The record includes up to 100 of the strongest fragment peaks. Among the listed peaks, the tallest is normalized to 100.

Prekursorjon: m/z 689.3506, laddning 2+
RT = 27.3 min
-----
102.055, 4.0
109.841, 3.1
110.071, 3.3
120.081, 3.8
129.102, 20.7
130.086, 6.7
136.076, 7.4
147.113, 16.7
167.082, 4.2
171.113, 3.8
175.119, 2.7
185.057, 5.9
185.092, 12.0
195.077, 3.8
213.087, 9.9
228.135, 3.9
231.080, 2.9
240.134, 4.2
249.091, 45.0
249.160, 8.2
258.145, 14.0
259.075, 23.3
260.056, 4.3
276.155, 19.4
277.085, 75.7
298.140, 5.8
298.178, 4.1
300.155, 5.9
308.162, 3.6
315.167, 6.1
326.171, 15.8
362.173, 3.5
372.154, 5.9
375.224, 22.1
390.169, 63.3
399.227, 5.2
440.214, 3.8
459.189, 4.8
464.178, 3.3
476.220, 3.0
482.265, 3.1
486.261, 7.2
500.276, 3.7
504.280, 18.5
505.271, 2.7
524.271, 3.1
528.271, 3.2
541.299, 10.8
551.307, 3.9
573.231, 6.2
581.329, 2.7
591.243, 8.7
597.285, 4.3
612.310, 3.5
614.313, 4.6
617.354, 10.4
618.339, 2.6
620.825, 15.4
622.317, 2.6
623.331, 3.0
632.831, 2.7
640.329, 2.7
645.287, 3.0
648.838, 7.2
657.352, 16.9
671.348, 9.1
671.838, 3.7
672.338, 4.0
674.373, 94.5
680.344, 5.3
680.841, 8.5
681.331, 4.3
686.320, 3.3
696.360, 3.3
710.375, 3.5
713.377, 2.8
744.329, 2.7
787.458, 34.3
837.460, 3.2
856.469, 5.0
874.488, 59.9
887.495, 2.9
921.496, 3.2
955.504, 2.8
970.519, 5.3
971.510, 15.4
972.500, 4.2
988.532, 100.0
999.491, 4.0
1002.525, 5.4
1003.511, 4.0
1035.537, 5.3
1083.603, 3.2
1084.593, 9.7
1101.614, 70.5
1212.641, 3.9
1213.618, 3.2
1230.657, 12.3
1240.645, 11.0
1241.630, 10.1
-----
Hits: {"M(+15.99)ELNSIGLEVEK": "confident, 99%"}
Precursor mass error: +0.7 ppm | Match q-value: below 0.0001 | Protein's organism: Cellulophaga lytica | Residues whose order the peaks leave open: L8-E9
What each peak is: 147.113 = y1, 276.155 = y2, 375.224 = y3, 617.354 = y5, 674.373 = y6, 787.458 = y7, 874.488 = y8, 988.532 = y9, 1101.614 = y10, 551.307 = y10++, 1230.657 = y11, 277.085 = b2, 390.169 = b3, 591.243 = b5, 129.102 = y1-H2O, 130.086 = y1-NH3, 258.145 = y2-H2O, 486.261 = y4-H2O, 657.352 = y6-NH3, 970.519 = y9-H2O, 971.510 = y9-NH3, 1083.603 = y10-H2O, 1084.593 = y10-NH3, 1212.641 = y11-H2O, 213.087 = b2-CH4SO, 259.075 = b2-H2O, 326.171 = b3-CH4SO, 440.214 = b4-CH4SO, 573.231 = b5-H2O, 640.329 = b6-CH4SO, 686.320 = b6-H2O, 744.329 = b7-NH3, 249.091 = a2, 362.173 = a3, 680.344 = p-H2O++, 680.841 = p-NH3++, 171.113 = internal IG, 228.135 = internal LN, 300.155 = internal GLE, 315.167 = internal LNS, 399.227 = internal GLEV, 102.055 = E immonium

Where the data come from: Species listed for the study: Cellulophaga lytica and Pseudosulfitobacter pseudonitzschiae. Sample details: material: cells from agar colonies; medium: RMAR agar (1.2% agar). Proteins were subjected to digestion with trypsin. Instrument: Orbitrap Exploris 480, HCD.